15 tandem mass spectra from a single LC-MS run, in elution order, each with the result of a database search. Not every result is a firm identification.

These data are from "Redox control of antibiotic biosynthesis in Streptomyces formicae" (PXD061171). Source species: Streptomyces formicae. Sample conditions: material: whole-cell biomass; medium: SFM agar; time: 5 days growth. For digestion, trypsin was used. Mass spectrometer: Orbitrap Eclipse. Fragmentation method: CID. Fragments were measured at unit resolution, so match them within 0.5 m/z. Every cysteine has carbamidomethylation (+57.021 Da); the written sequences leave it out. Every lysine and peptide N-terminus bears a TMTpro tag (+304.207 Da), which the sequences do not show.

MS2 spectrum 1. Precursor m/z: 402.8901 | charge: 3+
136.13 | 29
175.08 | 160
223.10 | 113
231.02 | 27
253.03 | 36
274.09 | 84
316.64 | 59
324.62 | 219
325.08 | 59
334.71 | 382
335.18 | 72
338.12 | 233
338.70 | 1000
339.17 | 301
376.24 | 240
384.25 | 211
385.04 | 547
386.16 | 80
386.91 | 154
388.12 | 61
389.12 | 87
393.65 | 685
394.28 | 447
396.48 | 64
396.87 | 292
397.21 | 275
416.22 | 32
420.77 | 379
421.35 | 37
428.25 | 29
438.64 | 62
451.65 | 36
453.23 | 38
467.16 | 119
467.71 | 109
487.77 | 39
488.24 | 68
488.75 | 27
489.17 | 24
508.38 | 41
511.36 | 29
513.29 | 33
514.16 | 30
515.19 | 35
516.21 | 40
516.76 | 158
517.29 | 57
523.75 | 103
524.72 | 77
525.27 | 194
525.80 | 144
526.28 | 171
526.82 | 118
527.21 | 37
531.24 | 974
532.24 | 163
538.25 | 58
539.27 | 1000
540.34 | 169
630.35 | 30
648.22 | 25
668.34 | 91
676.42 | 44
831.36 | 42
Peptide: AYHEQVR
Est. probability: 0.99
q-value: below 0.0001
Fragment annotation: 136.13 is imm. Y, 175.08 is y1, 274.09 is y2, 334.71 is y5^2+, 338.70 is b3^2+, 376.24 is b1, 384.25 is y3-H2O, 394.28 is b4-H2O^2+, 396.87 is precursor-H2O^3+, 416.22 is y6^2+, 467.16 is b5^2+, 511.36 is a2, 516.76 is b6^2+, 531.24 is y4, 532.24 is y4 isotope, 539.27 is b2, 540.34 is b2 isotope, 668.34 is y5, 676.42 is b3, 831.36 is y6

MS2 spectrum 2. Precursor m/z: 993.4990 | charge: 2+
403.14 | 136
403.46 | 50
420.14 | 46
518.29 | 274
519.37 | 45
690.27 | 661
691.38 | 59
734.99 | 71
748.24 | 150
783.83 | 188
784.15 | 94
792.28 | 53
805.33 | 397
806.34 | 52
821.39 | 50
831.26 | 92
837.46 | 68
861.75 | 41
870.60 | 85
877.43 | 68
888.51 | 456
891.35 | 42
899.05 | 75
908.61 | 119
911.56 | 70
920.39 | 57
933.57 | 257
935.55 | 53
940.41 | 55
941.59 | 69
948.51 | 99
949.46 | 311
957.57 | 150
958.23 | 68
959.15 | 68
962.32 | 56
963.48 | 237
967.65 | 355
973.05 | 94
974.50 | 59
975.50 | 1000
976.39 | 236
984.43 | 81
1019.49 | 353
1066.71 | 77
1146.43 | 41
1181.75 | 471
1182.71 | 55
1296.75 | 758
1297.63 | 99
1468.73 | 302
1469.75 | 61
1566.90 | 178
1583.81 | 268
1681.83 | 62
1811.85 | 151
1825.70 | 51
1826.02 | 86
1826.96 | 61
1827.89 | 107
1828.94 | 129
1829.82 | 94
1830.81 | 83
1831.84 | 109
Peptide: DKDVDDGDDVER
Est. probability: 0.99
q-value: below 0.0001
Fragment annotation: 403.14 is y3 or y7^2+, 420.14 is b1, 518.29 is y4, 519.37 is y4 isotope, 690.27 is y6, 691.38 is y6 isotope, 734.99 is b8^2+, 784.15 is y11^2+, 805.33 is y7, 806.34 is y7 isotope, 920.39 is y8, 949.46 is b3-H2O, 967.65 is b3, 984.43 is precursor-H2O^2+, 1019.49 is y9, 1066.71 is b4, 1181.75 is b5, 1182.71 is b5 isotope, 1296.75 is b6, 1297.63 is b6 isotope, 1468.73 is b8, 1469.75 is b8 isotope, 1566.90 is y11, 1583.81 is b9, 1811.85 is b11

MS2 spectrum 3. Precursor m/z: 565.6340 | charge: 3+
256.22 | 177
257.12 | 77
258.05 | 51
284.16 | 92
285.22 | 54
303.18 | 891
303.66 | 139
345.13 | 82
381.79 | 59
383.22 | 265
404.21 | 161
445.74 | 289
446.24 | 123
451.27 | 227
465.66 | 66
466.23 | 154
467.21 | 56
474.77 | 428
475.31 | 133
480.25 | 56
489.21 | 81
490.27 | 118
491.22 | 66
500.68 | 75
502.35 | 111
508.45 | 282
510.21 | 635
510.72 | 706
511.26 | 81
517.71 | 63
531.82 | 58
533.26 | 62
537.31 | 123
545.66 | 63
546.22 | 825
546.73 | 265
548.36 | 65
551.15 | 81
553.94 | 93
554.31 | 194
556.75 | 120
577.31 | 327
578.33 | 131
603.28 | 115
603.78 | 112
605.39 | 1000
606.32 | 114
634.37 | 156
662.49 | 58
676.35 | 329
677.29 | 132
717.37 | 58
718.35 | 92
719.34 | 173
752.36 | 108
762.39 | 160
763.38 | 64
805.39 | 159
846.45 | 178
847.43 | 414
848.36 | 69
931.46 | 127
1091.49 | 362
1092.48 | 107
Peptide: VTEQQEVSDTVR
Est. probability: 0.90
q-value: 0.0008
Fragment annotation: 256.22 is y2-H2O, 404.21 is b1, 490.27 is y4, 510.72 is b6^2+, 577.31 is y5, 578.33 is y5 isotope, 603.28 is b8^2+, 634.37 is b3, 676.35 is y6, 677.29 is y6 isotope, 762.39 is b4, 763.38 is b4 isotope, 805.39 is y7

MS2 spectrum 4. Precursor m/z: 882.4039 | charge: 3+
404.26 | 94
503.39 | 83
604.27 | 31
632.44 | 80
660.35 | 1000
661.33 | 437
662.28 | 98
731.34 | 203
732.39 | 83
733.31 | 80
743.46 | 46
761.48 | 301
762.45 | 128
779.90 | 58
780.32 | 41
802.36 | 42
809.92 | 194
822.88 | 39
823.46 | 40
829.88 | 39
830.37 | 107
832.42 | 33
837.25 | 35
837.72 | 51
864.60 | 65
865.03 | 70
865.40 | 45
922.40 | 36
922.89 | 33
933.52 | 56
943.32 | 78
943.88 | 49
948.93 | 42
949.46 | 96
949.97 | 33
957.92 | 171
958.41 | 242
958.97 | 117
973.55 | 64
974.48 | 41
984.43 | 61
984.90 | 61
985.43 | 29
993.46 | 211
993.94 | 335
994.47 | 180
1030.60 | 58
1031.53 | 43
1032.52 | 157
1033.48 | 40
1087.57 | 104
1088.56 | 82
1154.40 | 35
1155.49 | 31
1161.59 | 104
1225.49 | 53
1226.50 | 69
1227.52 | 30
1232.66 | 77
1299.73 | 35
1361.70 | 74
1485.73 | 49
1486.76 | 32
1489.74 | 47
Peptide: VVEEPDGGPDGEQDDAAPCDLR
Est. probability: 0.99
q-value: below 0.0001
Fragment annotation: 404.26 is b1, 503.39 is b2, 632.44 is b3, 660.35 is y5, 661.33 is y5 isotope, 731.34 is y6, 732.39 is y6 isotope, 761.48 is b4, 762.45 is b4 isotope, 779.90 is y14^2+, 802.36 is y7, 865.03 is b14^2+, 922.40 is b15^2+, 948.93 is b16-H2O^2+, 958.41 is b16^2+, 973.55 is b6, 974.48 is b6 isotope, 984.43 is b17-H2O^2+, 993.94 is b17^2+, 1030.60 is b7, 1031.53 is b7 isotope, 1032.52 is y9, 1033.48 is y9 isotope, 1087.57 is b8, 1088.56 is b8 isotope, 1299.73 is b10, 1485.73 is b12, 1486.76 is b12 isotope

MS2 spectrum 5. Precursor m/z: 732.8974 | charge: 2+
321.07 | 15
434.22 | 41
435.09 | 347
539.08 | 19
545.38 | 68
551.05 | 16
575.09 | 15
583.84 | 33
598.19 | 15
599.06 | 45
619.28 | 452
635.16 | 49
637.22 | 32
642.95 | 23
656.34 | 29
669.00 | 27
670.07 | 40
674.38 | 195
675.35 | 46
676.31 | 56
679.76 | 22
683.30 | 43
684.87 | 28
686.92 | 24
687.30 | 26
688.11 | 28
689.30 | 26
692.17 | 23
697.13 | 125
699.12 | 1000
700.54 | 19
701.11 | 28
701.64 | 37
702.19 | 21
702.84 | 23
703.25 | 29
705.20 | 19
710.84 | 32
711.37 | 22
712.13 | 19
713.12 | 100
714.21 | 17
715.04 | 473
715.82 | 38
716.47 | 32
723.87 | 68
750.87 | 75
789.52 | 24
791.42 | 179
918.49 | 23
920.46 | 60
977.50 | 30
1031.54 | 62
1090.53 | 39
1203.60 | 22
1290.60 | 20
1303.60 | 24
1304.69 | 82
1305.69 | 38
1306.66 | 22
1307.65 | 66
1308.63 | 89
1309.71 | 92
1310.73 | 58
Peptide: ELEDEGLISR
Est. probability: 0.90
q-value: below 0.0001
Fragment annotation: 434.22 is b1, 545.38 is y5, 656.34 is y6-H2O, 674.38 is y6, 675.35 is y6 isotope, 676.31 is b3, 723.87 is precursor-H2O^2+, 789.52 is y7, 791.42 is b4, 918.49 is y8, 920.46 is b5, 977.50 is b6, 1031.54 is y9, 1090.53 is b7, 1203.60 is b8, 1290.60 is b9

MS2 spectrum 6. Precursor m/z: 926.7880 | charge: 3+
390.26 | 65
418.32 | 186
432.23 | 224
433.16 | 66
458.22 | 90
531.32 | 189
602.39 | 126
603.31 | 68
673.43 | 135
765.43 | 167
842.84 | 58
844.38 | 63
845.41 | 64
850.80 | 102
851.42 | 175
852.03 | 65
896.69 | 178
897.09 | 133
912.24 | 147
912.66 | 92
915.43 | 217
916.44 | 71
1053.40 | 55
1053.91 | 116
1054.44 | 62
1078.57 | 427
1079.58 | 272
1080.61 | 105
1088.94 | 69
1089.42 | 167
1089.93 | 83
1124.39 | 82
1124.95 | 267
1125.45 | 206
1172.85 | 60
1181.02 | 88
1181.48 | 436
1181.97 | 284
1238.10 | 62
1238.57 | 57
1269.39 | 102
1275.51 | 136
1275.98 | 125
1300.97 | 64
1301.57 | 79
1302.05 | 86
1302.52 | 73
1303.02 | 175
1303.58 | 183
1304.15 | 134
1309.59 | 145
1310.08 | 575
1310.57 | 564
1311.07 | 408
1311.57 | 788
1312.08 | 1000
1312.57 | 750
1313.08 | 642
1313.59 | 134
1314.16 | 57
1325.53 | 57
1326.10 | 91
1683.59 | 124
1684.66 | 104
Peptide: LIAAGNAYPCYCTTEELDTRR
Est. probability: 0.90
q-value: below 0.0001
Fragment annotation: 390.26 is a1, 418.32 is b1, 432.23 is y3, 433.16 is y3 isotope, 458.22 is b7^2+, 531.32 is b2, 602.39 is b3, 673.43 is b4, 844.38 is b6, 850.80 is y13^2+, 915.43 is b7, 916.44 is b7 isotope, 1053.91 is y17^2+, 1078.57 is b8, 1079.58 is b8 isotope, 1089.42 is y18^2+, 1124.95 is y19^2+, 1181.48 is y20^2+, 1303.02 is b20^2+

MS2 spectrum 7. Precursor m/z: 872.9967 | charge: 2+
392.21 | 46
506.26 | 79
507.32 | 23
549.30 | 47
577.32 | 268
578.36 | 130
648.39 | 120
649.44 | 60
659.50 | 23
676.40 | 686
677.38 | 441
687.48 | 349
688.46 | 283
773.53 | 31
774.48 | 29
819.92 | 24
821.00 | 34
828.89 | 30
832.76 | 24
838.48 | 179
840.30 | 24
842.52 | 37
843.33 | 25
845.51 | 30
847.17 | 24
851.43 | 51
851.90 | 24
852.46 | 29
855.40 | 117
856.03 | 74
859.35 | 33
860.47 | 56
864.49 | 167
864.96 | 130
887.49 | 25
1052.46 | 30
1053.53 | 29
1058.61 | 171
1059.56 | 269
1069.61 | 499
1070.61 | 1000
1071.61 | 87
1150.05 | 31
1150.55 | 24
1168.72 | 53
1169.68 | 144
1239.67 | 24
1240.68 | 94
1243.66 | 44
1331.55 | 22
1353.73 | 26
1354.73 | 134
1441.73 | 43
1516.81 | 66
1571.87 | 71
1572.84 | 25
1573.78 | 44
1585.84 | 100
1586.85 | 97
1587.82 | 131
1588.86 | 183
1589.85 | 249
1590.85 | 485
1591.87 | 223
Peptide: SNAVPLGDALGTGLR
Est. probability: 0.99
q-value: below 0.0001
Fragment annotation: 392.21 is b1, 506.26 is b2, 507.32 is b2 isotope, 549.30 is a3, 577.32 is b3, 578.36 is b3 isotope, 648.39 is a4, 659.50 is b4-NH3, 676.40 is b4, 687.48 is y7, 773.53 is b5, 842.52 is y9-NH3, 843.33 is y9-NH3 isotope, 859.35 is y9, 864.96 is precursor-NH3^2+, 1058.61 is b8, 1069.61 is y11, 1168.72 is y12, 1239.67 is y13, 1353.73 is y14

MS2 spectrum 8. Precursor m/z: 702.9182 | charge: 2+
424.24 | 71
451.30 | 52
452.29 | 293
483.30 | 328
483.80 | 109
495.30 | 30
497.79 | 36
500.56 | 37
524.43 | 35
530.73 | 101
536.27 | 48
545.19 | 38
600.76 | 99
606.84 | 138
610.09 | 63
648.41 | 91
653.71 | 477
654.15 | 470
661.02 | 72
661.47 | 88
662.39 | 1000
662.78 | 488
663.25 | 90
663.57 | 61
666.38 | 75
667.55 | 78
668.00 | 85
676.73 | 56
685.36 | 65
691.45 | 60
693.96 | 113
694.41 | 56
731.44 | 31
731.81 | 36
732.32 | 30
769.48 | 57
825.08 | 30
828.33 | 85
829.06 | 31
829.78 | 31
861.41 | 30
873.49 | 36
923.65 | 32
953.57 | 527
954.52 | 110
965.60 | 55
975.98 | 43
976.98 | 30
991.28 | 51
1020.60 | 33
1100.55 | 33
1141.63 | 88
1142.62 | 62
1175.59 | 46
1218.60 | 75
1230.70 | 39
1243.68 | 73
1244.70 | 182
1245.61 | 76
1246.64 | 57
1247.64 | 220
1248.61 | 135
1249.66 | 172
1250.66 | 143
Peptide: FPNLVNAVAR
Est. probability: 0.90
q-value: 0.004
Fragment annotation: 424.24 is a1, 452.29 is b1, 693.96 is precursor-H2O^2+, 953.57 is y9, 954.52 is y9 isotope, 1141.63 is b8-H2O, 1230.70 is b9

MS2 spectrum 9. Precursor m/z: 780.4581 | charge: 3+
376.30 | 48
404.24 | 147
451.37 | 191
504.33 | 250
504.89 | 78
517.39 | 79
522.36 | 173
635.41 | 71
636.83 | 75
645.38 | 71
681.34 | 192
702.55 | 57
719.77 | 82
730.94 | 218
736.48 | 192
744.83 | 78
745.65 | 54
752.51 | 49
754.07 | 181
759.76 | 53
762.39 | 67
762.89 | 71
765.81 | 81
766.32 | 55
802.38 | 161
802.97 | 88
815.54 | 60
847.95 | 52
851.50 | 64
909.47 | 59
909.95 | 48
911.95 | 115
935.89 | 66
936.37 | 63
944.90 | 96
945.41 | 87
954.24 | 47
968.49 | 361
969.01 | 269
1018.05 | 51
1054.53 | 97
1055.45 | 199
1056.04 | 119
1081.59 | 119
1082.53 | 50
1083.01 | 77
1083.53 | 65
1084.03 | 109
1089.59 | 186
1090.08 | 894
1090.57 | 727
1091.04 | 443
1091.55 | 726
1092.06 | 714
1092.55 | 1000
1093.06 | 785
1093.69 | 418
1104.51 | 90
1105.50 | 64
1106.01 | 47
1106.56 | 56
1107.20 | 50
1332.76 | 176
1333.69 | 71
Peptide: VIQGLSMAIDRDTIAK
Est. probability: 0.99
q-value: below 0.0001
Fragment annotation: 376.30 is a1, 404.24 is b1, 451.37 is y1, 504.33 is y2-H2O or y6^2+, 517.39 is b2, 522.36 is y2, 635.41 is y3, 645.38 is b3, 702.55 is b4, 719.77 is y10^2+, 736.48 is y4, 754.07 is y11-H2O^2+, 762.89 is y11^2+, 802.38 is b12^2+, 815.54 is b5, 847.95 is y13^2+, 851.50 is y5, 909.47 is b14^2+, 911.95 is y14^2+, 944.90 is b15^2+, 968.49 is y15^2+, 1104.51 is b8 or y7-H2O, 1332.76 is b10, 1333.69 is b10 isotope

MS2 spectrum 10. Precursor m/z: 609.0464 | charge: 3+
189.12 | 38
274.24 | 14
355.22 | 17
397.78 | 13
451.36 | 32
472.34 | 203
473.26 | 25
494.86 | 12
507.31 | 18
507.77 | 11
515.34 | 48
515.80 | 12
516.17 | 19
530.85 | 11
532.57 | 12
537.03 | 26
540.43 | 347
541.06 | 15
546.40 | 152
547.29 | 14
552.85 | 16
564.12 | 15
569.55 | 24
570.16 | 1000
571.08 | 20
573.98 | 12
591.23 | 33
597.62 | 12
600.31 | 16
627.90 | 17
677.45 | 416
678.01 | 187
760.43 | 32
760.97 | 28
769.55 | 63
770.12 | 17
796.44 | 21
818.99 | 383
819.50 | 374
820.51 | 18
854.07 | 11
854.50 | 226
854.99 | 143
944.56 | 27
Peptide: LQTLLRPQVPSVAV
Est. probability: 0.99
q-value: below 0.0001
Fragment annotation: 189.12 is y2, 472.34 is y5, 473.26 is y5 isotope, 515.34 is b6^2+, 546.40 is b2, 547.29 is b2 isotope, 677.45 is b9^2+, 769.55 is b11^2+, 796.44 is y8, 818.99 is b12^2+, 854.50 is b13^2+

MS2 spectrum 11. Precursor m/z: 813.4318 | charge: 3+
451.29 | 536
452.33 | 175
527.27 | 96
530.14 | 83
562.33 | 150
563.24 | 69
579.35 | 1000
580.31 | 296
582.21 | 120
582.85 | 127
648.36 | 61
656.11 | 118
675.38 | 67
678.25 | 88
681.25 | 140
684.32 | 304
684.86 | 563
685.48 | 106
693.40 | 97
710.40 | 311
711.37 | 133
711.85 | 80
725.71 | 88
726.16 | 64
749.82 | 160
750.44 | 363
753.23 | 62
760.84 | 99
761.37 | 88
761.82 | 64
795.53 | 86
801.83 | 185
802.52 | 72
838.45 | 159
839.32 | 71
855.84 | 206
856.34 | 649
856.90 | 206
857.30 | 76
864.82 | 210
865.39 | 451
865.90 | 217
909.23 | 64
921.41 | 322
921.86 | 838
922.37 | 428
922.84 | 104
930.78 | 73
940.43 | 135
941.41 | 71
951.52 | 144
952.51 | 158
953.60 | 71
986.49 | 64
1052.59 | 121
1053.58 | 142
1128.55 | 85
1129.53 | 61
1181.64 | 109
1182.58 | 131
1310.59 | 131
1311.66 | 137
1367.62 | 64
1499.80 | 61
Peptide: GLYTVLTEEGMETMQK
Est. probability: 0.99
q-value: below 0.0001
Fragment annotation: 451.29 is y1, 452.33 is y1 isotope, 562.33 is y2-NH3, 563.24 is y2-NH3 isotope, 579.35 is y2, 580.31 is y2 isotope, 656.11 is b9^2+, 675.38 is b10-H2O^2+, 684.86 is b10^2+, 693.40 is y3-NH3, 710.40 is y3, 711.37 is y3 isotope, 749.82 is b11^2+, 838.45 is b5, 839.32 is b5 isotope, 865.39 is b13^2+, 921.41 is b14-H2O^2+, 940.43 is y5, 941.41 is y5 isotope, 951.52 is b6, 1052.59 is b7, 1053.58 is y6-H2O, 1128.55 is y7, 1129.53 is y7 isotope, 1181.64 is b8, 1310.59 is b9, 1367.62 is b10

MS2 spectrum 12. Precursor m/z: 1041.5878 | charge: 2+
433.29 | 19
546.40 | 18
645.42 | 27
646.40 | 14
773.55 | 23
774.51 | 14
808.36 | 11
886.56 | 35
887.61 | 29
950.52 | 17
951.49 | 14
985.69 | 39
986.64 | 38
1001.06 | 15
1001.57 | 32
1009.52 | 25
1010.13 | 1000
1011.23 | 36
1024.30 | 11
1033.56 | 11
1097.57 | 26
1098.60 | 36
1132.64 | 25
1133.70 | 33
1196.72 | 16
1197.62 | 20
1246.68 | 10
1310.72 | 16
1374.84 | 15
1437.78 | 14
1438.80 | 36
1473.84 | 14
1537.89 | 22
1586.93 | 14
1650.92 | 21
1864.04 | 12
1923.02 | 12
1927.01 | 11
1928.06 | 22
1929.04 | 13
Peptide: QLVQLVFGSM[Oxidation]AAQTLR
Est. probability: 0.90
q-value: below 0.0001
Fragment annotation: 433.29 is b1, 546.40 is b2, 645.42 is b3, 646.40 is b3 isotope, 773.55 is b4, 774.51 is b4 isotope, 886.56 is b5, 985.69 is b6, 1097.57 is y10, 1132.64 is b7, 1537.89 is a12

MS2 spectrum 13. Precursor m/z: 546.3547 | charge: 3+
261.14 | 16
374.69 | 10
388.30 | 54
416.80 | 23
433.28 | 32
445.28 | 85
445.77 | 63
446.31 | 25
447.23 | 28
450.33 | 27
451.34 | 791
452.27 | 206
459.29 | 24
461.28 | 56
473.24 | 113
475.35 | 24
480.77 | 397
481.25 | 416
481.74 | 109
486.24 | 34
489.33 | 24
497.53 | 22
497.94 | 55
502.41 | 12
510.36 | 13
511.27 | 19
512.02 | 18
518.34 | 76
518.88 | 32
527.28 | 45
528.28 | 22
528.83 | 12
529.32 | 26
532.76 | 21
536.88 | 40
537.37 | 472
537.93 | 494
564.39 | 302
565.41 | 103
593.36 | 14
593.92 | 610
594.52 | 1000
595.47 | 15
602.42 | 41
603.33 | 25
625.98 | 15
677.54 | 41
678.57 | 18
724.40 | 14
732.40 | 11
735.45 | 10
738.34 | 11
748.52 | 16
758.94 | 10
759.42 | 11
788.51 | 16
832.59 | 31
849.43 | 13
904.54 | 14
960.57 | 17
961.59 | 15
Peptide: TVAEIAALLK
Est. probability: 0.75
Competing matches: SIARNNLLK (prob. 0.15)
Different peptides fit this precursor.
Fragment annotation under the best match: 433.28 is y1-H2O, 445.28 is b6^2+, 451.34 is y1, 452.27 is y1 isotope, 481.25 is b7^2+, 537.37 is b8^2+, 564.39 is y2, 565.41 is y2 isotope, 593.92 is b9^2+, 677.54 is y3, 678.57 is y3 isotope

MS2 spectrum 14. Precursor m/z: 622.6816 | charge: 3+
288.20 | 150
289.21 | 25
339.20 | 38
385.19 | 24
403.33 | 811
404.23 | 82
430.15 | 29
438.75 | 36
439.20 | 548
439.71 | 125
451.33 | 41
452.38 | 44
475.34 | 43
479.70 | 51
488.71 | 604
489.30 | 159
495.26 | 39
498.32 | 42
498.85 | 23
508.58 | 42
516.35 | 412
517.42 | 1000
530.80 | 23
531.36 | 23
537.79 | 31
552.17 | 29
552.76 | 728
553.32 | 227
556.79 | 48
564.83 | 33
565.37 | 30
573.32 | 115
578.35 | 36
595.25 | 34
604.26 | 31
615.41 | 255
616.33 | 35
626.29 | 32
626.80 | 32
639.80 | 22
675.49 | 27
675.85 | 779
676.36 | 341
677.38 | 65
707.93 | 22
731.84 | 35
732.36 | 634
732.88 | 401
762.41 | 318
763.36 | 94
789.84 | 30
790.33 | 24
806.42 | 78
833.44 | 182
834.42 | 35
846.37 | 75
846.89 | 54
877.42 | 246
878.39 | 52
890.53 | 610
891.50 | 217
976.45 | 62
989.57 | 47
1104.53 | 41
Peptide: SEGVEAVGAFVLDLR
Est. probability: 0.99
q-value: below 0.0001
Fragment annotation: 288.20 is y2, 385.19 is y3-H2O, 403.33 is y3, 404.23 is y3 isotope, 439.20 is b6^2+, 488.71 is b7^2+, 495.26 is y9^2+, 498.32 is y4-H2O, 516.35 is y4, 517.42 is b8^2+, 530.80 is y10^2+, 552.76 is b9^2+, 578.35 is b3, 595.25 is y11^2+, 615.41 is y5, 616.33 is y5 isotope, 626.29 is b10^2+, 675.85 is b11^2+, 732.36 is b12^2+, 762.41 is y6, 763.36 is y6 isotope, 806.42 is b5, 833.44 is y7, 834.42 is y7 isotope, 877.42 is b6, 878.39 is b6 isotope, 890.53 is y8, 891.50 is y8 isotope, 976.45 is b7, 989.57 is y9, 1104.53 is b9

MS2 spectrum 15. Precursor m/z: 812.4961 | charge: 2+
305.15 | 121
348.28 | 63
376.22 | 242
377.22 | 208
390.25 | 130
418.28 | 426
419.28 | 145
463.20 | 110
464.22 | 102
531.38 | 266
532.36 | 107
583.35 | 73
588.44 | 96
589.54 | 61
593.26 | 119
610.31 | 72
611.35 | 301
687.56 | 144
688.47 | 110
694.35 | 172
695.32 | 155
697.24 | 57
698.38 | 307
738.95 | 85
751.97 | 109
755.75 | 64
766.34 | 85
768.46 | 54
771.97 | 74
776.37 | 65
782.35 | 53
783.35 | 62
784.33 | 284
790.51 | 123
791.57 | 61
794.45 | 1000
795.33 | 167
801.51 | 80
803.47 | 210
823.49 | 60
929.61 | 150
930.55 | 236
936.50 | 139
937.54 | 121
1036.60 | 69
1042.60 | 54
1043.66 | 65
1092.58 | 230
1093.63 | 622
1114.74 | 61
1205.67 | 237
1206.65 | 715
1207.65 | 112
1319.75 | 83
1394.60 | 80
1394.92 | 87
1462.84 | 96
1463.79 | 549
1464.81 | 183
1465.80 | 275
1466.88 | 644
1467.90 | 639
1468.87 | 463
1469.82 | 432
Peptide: IYLTIALGRSGR
Est. probability: 0.85
Competing matches: LLGVIELATFSR at M+1 (prob. 0.10)
Different peptides fit this precursor.
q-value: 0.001
Fragment annotation under the best match: 390.25 is a1, 418.28 is b1, 419.28 is b1 isotope, 694.35 is b3, 803.47 is precursor-H2O^2+, 930.55 is y9, 1043.66 is y10, 1092.58 is b7, 1206.65 is y11, 1207.65 is y11 isotope